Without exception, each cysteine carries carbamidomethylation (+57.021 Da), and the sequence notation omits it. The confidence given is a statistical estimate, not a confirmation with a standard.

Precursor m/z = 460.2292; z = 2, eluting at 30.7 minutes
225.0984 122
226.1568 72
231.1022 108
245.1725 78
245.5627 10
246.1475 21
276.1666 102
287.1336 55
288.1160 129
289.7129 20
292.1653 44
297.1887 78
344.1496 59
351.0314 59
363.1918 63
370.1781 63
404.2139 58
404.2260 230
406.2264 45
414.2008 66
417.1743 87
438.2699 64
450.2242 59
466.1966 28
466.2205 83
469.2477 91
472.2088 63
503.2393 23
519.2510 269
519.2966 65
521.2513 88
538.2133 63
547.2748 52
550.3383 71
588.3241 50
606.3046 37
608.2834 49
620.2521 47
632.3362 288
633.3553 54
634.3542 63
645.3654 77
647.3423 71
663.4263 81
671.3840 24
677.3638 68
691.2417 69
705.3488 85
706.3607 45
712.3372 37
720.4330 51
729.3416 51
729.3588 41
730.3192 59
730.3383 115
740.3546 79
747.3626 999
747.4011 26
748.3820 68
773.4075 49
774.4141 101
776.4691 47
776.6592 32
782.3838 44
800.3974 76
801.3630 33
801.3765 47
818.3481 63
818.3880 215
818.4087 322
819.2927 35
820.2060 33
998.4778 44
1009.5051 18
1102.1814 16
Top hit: TADLDQTR
Reliability: 0.98
Not ruled out: -
Explained intensity: 41%
Backbone bonds with an ion: 6 of 7
Peptide ends: one end was not made by the enzyme
Order not shown by the fragments: T7-R8
Assigned peaks: 276.1666 = y2, 288.1160 = b3, 404.2260 = y3, 519.2510 = y4, 632.3362 = y5, 729.3588 = y6-H2O, 730.3383 = y6-NH3, 747.3626 = y6, 800.3974 = y7-H2O, 801.3765 = y7-NH3, 818.4087 = y7

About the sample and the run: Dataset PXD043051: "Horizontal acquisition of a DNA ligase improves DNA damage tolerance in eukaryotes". Source species: Adineta vaga. Sample details: material: whole animal soluble protein extract. Proteolytic enzyme: trypsin. MS/MS acquired on timsTOF Pro.